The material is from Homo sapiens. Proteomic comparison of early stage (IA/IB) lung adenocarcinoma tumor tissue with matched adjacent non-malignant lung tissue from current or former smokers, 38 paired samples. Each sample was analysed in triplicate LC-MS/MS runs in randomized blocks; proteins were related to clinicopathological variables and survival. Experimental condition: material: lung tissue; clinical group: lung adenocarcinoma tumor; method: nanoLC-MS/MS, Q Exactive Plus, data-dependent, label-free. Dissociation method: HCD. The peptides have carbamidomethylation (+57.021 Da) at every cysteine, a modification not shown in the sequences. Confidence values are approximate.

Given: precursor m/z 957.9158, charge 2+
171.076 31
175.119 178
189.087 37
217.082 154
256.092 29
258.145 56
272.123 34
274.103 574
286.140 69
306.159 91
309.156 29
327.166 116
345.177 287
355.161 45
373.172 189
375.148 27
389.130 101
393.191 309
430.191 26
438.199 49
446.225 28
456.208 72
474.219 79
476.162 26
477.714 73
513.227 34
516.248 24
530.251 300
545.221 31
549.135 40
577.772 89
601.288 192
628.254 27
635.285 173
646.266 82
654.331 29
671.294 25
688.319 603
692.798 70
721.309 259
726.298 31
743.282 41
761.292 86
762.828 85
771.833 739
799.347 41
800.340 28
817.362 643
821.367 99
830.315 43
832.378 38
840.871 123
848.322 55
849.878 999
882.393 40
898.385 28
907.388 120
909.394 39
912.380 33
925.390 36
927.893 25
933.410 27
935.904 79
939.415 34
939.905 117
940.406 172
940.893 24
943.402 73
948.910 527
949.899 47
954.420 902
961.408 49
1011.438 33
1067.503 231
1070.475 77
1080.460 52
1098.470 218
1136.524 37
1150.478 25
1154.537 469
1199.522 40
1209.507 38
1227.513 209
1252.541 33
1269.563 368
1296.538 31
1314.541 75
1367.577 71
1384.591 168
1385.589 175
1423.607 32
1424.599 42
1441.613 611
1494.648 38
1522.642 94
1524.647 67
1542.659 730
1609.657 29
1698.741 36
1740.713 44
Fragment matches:
- y1 +R, 175.119
- y2 +M, 306.159
- y3 +S, 393.191
- y4 +H, 530.251
- y5 +A, 601.288
- y6 +S, 688.319
- y7 +E, 817.362
- y8 +H, 954.420
- y9 +L, 1067.503
- y10 +S, 1154.537
- y10++, 577.772
- y11 +D, 1269.563
- y11++, 635.285
- y12 +N(+0.98), 1384.591
- y12++, 692.798
- y13 +G, 1441.613
- y13++, 721.309
- y14 +T, 1542.659
- y14++, 771.833
- y15++ +V, 821.367
- y16 +G, 1698.741
- y16++, 849.878
- y17++ +D, 907.388
- b2 +TD, 217.082
- b3 +G, 274.103
- b4 +V, 373.172
- b5 +T, 474.219
- b7 +GN(+0.98), 646.266
- b8 +D, 761.292
- b9 +S, 848.322
- b10 +L, 961.408
- b11 +H, 1098.470
- b12 +E, 1227.513
- b13 +S, 1314.541
- b14 +A, 1385.589
- b15 +H, 1522.642
- b16 +S, 1609.657
- b17 +M, 1740.713
- y6-NH3, 671.294
- y7-H2O, 799.347
- y7-NH3, 800.340
- y10-H2O, 1136.524
- y11-NH3, 1252.541
- y13-H2O, 1423.607
- y14-H2O, 1524.647
- y14-H2O++, 762.828
- y16-H2O++, 840.871
- y17-H2O++, 898.385
- b3-H2O, 256.092
- b4-H2O, 355.161
- b5-H2O, 456.208
- b6-H2O, 513.227
- b7-H2O, 628.254
- b8-H2O, 743.282
- b9-H2O, 830.315
- b10-H2O, 943.402
- b11-H2O, 1080.460
- b12-H2O, 1209.507
- b13-H2O, 1296.538
- b14-H2O, 1367.577
- a2, 189.087
- a4, 345.177
- a5, 446.225
- a10, 933.410
- a11, 1070.475
- a12, 1199.522
- a15, 1494.648
- parent-H2O++, 948.910
- int GVT, 258.145
- int DGV, 272.123
- int TGN(+0.98)D, 389.130
- y13-H2O isotope, 1424.599
Candidate: TDGVTGN(+0.98)DSLHESAHSMR
Certainty: confident
Matched intensity: 91% | Cleavages seen: 17 of 17 | Protein: Collagen alpha-2(VI) chain (COL6A2, P12110) | Residues: 948-965 | Measured neutral mass: 1913.817 Da | Order not fixed by the main ion series: none